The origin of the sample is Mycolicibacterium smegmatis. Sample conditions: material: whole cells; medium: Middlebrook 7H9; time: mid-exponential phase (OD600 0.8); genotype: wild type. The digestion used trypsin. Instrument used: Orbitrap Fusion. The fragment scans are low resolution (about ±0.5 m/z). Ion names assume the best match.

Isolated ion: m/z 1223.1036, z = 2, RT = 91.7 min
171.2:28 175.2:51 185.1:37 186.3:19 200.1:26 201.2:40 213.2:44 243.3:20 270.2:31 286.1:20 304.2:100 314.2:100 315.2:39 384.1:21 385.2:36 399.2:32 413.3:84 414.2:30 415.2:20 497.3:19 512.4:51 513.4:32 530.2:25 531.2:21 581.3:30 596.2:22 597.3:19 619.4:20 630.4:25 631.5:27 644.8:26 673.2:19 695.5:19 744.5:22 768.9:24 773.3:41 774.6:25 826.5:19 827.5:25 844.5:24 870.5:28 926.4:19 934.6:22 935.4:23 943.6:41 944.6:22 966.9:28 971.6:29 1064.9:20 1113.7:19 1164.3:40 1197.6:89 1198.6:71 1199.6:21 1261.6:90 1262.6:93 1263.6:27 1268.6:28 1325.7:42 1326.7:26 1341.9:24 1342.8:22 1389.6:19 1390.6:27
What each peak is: 175.2 [y1 +R]; 304.2 [y2 +E]; 619.4 [y5 +SLD]; 934.6 [y8 +PAM[+15.9949]]; 1261.6 [y11 +PET]; 631.5 [y11^2+]; 1389.6 [y13 +GA]; 695.5 [y13^2+]; 201.2 [b2 +AE]; 314.2 [b3 +I]; 413.3 [b4 +V]; 512.4 [b5 +V]; 844.5 [b8 +MSN]; 943.6 [b9 +V]; 1113.7 [b11 +LG]; 826.5 [b8-18]; 827.5 [b8-17]; 926.4 [b9-17]; 286.1 [a3 or y2-18]; 414.2 [b4 M+1]; 944.6 [b9 M+1]
Best candidate: AEIVVMSNVLGAPETPAM[+15.9949]SLDER, high
Formula: C103H173N27O37S2
Precursor error: -0.0 ppm
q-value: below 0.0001
Observed mass: 2444.193 Da
Stretches of unproven order: A1-E2, M6-N8, P13-T15, P16-M18, S19-D21